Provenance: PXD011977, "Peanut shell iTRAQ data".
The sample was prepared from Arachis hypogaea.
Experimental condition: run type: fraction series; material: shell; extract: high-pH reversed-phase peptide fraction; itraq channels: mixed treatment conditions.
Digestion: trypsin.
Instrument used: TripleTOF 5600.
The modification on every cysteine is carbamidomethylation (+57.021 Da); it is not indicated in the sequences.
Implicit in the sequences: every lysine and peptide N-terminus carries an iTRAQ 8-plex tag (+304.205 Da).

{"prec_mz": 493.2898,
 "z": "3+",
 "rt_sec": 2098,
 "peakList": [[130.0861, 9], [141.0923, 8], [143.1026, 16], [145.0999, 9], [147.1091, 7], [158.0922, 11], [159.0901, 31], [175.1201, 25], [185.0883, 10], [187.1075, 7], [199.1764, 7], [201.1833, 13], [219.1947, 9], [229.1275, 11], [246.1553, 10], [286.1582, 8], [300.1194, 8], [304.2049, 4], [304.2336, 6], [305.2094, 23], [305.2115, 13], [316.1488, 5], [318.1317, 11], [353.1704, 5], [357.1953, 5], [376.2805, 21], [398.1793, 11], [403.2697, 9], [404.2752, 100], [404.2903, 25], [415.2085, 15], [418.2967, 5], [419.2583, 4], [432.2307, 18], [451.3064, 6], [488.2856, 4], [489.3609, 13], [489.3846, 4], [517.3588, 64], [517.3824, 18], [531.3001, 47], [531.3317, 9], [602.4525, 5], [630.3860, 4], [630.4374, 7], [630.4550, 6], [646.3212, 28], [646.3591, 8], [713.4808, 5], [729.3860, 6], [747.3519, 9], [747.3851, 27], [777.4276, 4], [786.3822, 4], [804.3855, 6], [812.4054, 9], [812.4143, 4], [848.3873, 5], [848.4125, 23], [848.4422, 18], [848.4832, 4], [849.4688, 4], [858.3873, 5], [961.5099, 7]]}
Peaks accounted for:
ion	m/z
y1-NH3	158.0922
immonium W	159.0901
y1	175.1201
y2-NH3	229.1275
y2	246.1553
internal VW	286.1582
internal TTD-H2O	300.1194
cleaved tag	305.2115
internal TDV	316.1488
internal TTD	318.1317
internal VWA	357.1953
a1	376.2805
b1	404.2752
y3-NH3	415.2085
y3	432.2307
a2	489.3609
b2	517.3588
y4	531.3001
a3	602.4525
b3	630.4550
y5	646.3212
b4-H2O	713.4808
y6-H2O	729.3860
y6	747.3851
y7	848.4125
y8	961.5099
Sequences that fit:
#1 VLITTDVWAR (almost certain)
Formula: C61[13C]7H112N17[15N]O18
Intensity explained: 62%
Bonds covered: 9 of 9
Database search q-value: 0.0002